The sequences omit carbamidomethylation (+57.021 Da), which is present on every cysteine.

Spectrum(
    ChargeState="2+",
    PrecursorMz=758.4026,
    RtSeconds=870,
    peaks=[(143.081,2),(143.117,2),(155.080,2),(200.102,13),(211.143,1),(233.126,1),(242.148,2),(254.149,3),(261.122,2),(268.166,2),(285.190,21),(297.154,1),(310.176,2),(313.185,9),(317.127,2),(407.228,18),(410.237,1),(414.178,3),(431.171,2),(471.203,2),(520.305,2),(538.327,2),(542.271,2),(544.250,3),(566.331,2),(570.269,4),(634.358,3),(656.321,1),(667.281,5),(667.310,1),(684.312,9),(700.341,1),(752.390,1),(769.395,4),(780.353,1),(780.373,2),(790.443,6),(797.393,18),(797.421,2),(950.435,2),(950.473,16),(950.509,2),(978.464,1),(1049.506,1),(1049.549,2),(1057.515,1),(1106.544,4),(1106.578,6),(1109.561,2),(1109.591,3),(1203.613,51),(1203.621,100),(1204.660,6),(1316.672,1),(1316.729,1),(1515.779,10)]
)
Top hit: AAGLPGVCGVNIPYK, 99%
Modified residues: only the fixed ones; Elemental formula: C68H110N18O19S; Bonds covered: 11 of 14; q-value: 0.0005; Neutral mass: 1514.791 Da; Order taken from the database: G9-V10, Y14-K15
Fragment annotation:
* 143.081 = b2
* 155.080 = int PG
* 200.102 = b3
* 211.143 = int LP
* 233.126 = int PY-CO
* 242.148 = int AGL
* 254.149 = int PGV
* 261.122 = int PY
* 268.166 = int GLP
* 285.190 = a4
* 310.176 = y2
* 313.185 = b4
* 317.127 = int GVC
* 407.228 = y3
* 410.237 = b5
* 414.178 = int PGVC
* 431.171 = int CGVN
* 471.203 = int PGVCG
* 520.305 = y4
* 566.331 = b7
* 570.269 = int PGVCGV
* 634.358 = y5
* 790.443 = y7
* 950.473 = y8
* 978.464 = b11-H2O
* 1049.549 = y9
* 1106.578 = y10
* 1109.591 = b12
* 1203.621 = y11
* 1316.729 = y12

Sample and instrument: The protein sample was treated with trypsin for digestion. MS/MS acquired on TripleTOF 5600.